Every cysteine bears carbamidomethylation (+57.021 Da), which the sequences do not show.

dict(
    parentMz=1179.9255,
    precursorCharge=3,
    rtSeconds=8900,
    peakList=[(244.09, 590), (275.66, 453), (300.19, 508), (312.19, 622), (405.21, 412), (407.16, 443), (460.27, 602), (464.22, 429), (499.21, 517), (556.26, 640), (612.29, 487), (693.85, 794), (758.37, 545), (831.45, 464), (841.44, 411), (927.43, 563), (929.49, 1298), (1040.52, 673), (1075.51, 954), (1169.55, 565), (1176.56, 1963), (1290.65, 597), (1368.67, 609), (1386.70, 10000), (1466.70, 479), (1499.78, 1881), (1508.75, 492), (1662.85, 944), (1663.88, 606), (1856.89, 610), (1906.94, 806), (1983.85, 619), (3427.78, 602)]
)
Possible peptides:
1) LVSSGVDSALSTSESLVDQYLPLTEDELELEAK (90%)
Mods: none; Chemical formula: C153H249N35O60; Precursor error: +1.1 ppm; Explained intensity: 71%; Cleavages seen: 9 of 32; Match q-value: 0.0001; Source protein: Perilipin (PLIN2, A0A671YVB0); Position in protein: 171-203; Organism: Sparus aurata; Stretches of unproven order: L1-S3, S4-L10, S11-Q19, P22-L23, E25-D26, E27-E29, L30-K33
Matched peaks:
DQ internal 244.09
b3 300.19
PLT internal 312.19
QYL internal 405.21
DQY internal 407.16
y4 460.27
PLTED internal 556.26
y12^2 693.85
y7 831.45
b10 929.49
y9 1075.51
y10 1176.56
y12-H2O 1368.67
y12 1386.70
y13 1499.78
y14 1662.85

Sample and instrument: The sample was prepared from Sparus aurata. The sample: material: liver; trial: overcrowding; time: 54 days. Protease for the digest: trypsin. The instrument used was Q Exactive.